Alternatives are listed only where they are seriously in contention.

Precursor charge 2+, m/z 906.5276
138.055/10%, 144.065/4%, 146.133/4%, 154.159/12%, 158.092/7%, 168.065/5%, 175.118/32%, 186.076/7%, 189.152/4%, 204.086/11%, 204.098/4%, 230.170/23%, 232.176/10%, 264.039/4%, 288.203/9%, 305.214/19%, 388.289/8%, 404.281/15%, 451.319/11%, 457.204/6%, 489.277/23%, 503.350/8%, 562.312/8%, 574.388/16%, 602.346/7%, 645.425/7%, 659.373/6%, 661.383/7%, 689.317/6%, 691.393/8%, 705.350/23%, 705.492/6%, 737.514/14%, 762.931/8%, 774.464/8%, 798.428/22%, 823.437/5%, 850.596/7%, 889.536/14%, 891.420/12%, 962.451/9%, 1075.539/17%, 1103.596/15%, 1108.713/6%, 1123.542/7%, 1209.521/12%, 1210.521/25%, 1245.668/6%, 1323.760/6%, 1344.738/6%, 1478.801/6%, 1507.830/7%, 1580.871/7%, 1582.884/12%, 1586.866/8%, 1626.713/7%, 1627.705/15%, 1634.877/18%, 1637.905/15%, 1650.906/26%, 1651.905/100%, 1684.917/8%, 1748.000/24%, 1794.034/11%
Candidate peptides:
1) [TMTpro]-K[TMTpro]LAGESESNLR [near certain]
Mods: a TMTpro tag on the N-terminus and a TMTpro tag on K1
Monoisotopic mass: 1811.0398 Da
Precursor mass error: +0.5 ppm
Share of listed intensity explained: 26%
Organism: Mus musculus
Termini: one end was not made by the enzyme
Residues whose order the peaks leave open: G4-E5, S6-E7, S8-N9
Fragment ions: 158.09 y1-NH3, 175.12 y1, 288.20 y2, 305.21 whole tag, 489.28 y4, 705.35 y6, 737.51 b1, 762.93 b9²⁺, 850.60 b2, 891.42 y8, 962.45 y9, 1075.54 y10, 1323.76 b7, 1507.83 b9-NH3, 1637.91 b10

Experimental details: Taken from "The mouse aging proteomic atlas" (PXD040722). The material is from Mus musculus. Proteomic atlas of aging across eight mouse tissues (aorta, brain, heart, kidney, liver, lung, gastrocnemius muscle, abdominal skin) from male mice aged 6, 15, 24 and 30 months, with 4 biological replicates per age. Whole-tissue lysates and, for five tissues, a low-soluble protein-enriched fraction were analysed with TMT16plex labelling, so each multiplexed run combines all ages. Conditions of this sample: strain: C57BL/6J; genotype: wild type; mixed in run: ages 6, 15, 24 and 30 months. Protease used: trypsin. The instrument used was Orbitrap Fusion Lumos.